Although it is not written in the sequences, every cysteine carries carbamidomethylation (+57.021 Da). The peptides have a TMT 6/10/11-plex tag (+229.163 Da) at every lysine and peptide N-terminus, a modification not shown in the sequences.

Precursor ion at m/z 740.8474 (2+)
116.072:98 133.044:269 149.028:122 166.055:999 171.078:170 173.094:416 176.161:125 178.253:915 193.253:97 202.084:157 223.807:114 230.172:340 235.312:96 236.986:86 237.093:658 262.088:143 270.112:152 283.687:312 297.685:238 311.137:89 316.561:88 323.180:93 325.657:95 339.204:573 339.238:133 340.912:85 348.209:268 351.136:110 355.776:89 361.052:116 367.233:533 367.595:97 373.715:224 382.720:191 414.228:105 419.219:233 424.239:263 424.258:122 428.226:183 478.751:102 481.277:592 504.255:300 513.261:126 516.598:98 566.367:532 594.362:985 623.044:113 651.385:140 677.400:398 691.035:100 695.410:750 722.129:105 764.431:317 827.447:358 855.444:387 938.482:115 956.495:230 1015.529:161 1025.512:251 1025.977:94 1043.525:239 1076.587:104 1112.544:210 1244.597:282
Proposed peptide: HGGLTCTSSNAM(ox)
Match confidence: very high
Competing matches: none
Calculated mass: 1479.6649 Da | Precursor error: +10.4 ppm | Matched intensity: 61% | Specificity: one end was not made by the enzyme
Labelled peaks: 133.044 -> imm C(cam); 166.055 -> y_1; 173.094 -> y_2-CH4SO; 202.084 -> int SN; 230.172 -> intact tag; 237.093 -> y_2; 262.088 -> int TC; 339.238 -> a_1; 351.136 -> y_3; 367.233 -> b_1; 419.219 -> b_6-H2O^2; 424.258 -> b_2; 428.226 -> b_6^2; 478.751 -> b_7^2; 481.277 -> b_3; 513.261 -> b_8-H2O^2; 566.367 -> a_4; 594.362 -> b_4; 677.400 -> b_5-H2O; 695.410 -> b_5; 827.447 -> a_6; 855.444 -> b_6; 938.482 -> b_7-H2O; 956.495 -> b_7; 1015.529 -> a_8; 1025.512 -> b_8-H2O; 1043.525 -> b_8; 1112.544 -> b_9-H2O; 1244.597 -> b_10

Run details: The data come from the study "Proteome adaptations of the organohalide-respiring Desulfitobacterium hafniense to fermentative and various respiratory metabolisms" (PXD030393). Sampled organism(s): Desulfitobacterium hafniense DCB-2. The protease used was trypsin. The peptide ions were fragmented by HCD; the mass spectrometer was Orbitrap Fusion Lumos.